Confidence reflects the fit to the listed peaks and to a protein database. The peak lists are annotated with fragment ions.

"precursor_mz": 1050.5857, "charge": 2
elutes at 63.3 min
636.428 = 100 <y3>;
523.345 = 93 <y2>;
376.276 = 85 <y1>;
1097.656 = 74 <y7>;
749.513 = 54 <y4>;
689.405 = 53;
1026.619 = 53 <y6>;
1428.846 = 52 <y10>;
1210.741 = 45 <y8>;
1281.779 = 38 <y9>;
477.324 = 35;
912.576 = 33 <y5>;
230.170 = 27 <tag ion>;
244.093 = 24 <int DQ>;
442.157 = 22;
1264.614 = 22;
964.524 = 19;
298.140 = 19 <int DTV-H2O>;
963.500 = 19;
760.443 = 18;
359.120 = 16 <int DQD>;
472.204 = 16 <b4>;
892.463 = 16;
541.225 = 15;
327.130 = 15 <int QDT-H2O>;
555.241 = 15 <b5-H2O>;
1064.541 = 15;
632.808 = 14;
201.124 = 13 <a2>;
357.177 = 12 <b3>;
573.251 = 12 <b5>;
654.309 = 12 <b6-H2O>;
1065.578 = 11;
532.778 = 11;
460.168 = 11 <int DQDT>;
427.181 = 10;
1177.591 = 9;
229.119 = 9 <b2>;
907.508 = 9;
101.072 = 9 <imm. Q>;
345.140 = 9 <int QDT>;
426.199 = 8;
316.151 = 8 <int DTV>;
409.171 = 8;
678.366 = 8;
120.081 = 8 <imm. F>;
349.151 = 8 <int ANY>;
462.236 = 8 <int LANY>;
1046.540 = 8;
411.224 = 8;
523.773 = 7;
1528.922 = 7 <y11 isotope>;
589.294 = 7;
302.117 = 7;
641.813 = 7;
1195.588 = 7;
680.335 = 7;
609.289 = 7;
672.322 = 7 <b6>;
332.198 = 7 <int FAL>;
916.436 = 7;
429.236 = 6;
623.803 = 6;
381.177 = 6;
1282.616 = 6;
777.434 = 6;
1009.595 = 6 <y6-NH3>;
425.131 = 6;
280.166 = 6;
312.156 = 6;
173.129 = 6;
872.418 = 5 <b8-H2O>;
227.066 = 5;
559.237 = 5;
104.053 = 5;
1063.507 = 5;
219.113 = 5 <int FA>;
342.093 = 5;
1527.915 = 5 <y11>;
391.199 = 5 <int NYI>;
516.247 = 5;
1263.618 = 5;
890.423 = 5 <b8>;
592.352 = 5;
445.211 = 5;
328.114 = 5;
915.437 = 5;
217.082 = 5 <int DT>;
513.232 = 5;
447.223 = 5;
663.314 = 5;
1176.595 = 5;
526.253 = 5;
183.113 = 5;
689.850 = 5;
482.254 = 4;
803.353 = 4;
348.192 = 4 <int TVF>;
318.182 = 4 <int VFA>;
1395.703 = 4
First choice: LDQDTVFALANYILFK(tmt) - almost certain, 99%
Modified residues: a TMT 6/10/11-plex tag on K16 | Precursor mass error: +3.0 ppm | Cleavages seen: 14 of 15 | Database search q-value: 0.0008 | Neutral mass: 2099.157 Da | Order taken from the database: L1-D2

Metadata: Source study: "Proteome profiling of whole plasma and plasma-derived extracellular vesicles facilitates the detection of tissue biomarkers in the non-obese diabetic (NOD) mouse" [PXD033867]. Sample origin: Mus musculus. Experimental condition: strain: NOD; fraction: HiRIEF fraction 01. enzyme=trypsin. Instrument = Q Exactive HF; fragmentation = HCD.